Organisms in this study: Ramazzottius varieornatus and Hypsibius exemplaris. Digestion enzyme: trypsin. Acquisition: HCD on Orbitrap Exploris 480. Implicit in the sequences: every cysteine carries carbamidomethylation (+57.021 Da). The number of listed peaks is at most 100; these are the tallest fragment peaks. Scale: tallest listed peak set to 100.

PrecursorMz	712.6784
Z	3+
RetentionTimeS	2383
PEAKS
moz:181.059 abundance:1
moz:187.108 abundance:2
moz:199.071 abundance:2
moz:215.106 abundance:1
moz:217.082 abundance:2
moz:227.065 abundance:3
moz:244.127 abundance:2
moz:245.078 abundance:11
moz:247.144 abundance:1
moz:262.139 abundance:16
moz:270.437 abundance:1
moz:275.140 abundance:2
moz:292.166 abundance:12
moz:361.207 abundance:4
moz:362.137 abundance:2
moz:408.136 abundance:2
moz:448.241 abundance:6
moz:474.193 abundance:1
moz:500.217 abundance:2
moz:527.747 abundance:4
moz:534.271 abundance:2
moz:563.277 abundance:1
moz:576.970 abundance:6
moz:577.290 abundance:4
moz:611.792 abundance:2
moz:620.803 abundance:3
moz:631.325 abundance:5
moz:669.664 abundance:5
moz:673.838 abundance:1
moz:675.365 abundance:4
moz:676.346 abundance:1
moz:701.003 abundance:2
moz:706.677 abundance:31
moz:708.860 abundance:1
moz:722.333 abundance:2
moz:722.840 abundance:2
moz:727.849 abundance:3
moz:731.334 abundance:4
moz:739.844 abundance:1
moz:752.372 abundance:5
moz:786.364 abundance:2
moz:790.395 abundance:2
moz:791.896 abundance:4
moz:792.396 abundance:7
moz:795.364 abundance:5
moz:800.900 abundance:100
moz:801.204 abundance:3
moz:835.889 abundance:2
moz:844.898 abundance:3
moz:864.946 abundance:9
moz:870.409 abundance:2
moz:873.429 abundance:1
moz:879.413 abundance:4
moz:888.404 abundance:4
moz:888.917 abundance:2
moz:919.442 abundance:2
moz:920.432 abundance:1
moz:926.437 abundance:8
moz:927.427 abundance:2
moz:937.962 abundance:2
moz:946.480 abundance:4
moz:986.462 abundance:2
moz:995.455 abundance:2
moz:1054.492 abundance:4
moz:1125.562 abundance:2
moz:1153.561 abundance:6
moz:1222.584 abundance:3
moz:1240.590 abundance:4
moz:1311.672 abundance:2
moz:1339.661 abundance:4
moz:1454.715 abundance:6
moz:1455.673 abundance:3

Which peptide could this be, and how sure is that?
* EDYKPSNQRVEDQVSVDK, 99%

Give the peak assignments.
| m/z | ion |
|---|---|
| 187.108 | int VS |
| 217.082 | a(2)+ |
| 227.065 | b(2)-H2O+ |
| 244.127 | y(2)-H2O+ |
| 245.078 | b(2)+ |
| 262.139 | y(2)+ |
| 292.166 | int YK |
| 361.207 | y(3)+ |
| 408.136 | b(3)+ |
| 448.241 | y(4)+ |
| 576.970 | y(15)+++ |
| 631.325 | y(16)+++ |
| 669.664 | y(17)+++ |
| 675.365 | y(6)+ |
| 706.677 | parent-H2O+++ |
| 708.860 | y(12)++ |
| 722.333 | b(12)-H2O++ |
| 722.840 | b(12)-H2O++ 13C |
| 731.334 | b(12)++ |
| 752.372 | y(13)++ |
| 786.364 | b(13)-H2O++ |
| 790.395 | y(7)+ |
| 791.896 | y(14)-H2O++ |
| 792.396 | y(14)-H2O++ 13C |
| 795.364 | b(13)++ |
| 800.900 | y(14)++ |
| 835.889 | b(14)-H2O++ |
| 844.898 | b(14)++ |
| 864.946 | y(15)++ |
| 879.413 | b(15)-H2O++ |
| 919.442 | y(8)+ |
| 946.480 | y(16)++ |
| 986.462 | b(17)-H2O++ |
| 995.455 | b(17)++ |